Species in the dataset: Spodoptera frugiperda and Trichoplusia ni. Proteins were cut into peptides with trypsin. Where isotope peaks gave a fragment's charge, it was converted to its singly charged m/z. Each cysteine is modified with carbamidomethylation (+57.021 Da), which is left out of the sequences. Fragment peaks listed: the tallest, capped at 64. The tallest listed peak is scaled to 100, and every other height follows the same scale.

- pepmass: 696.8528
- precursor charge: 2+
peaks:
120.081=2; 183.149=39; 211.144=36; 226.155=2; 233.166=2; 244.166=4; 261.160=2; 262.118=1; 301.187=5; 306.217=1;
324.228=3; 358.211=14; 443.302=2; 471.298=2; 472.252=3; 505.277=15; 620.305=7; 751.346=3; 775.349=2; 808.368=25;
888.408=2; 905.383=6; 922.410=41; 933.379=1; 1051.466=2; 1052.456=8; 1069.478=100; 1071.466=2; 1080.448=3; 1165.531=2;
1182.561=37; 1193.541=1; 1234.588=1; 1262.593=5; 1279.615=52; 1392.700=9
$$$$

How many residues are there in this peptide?
A total of 13 residues.

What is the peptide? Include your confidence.
IPIFNGMDFGGPK
Est. probability: 0.99
Next best: nothing close

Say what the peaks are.
y2 +PK 244.166
y3 +G 301.187
y4 +G 358.211
y5 +F 505.277
y6 +D 620.305
y7 +M 751.346
y8 +G 808.368
y9 +N 922.410
y10 +F 1069.478
y11 +I 1182.561
y12 +P 1279.615
b2 +IP 211.144
b3 +I 324.228
b4 +F 471.298
y2-18 226.155
y9-17 905.383
y10-18 1051.466
y10-17 1052.456
y11-17 1165.531
y12-17 1262.593
b3-18 306.217
a2 183.149
a4 443.302
prec 1392.700
int IF-28 233.166
int IF 261.160
int FN 262.118
Imm-F 120.081